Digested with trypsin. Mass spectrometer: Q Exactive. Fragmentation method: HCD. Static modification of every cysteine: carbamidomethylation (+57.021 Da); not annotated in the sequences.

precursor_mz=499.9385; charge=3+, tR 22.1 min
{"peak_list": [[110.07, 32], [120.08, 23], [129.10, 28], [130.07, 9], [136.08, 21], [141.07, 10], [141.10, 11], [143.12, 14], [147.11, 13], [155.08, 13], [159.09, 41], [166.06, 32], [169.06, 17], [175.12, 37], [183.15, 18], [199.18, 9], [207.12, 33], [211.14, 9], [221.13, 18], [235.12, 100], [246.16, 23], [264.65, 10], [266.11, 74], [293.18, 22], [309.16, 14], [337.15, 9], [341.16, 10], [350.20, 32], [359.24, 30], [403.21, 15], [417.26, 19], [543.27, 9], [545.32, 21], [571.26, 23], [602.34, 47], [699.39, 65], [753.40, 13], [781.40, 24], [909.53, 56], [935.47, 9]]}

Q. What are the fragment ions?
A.
mz,ion
235.12,internal-PH
266.11,b3-18
699.39,y6
909.53,y8
602.34,y5
159.09,immonium W
175.12,y1
207.12,internal-PH-28
350.20,y6(2+)
110.07,immonium H
359.24,y3
781.40,b8-18
571.26,b6-18
246.16,y2
545.32,y4
183.15,internal-PL-28
169.06,b2-18
403.21,internal-PAPH
155.08,internal-GP
264.65,y4-17(2+)
341.16,internal-PGW
337.15,b4-18
935.47,b10-18
211.14,internal-PL

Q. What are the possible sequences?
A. EGPAPHPLPGWLAR, probability 0.99

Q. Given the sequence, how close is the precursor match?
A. Calc. m/z 499.9369, error +3.2 ppm.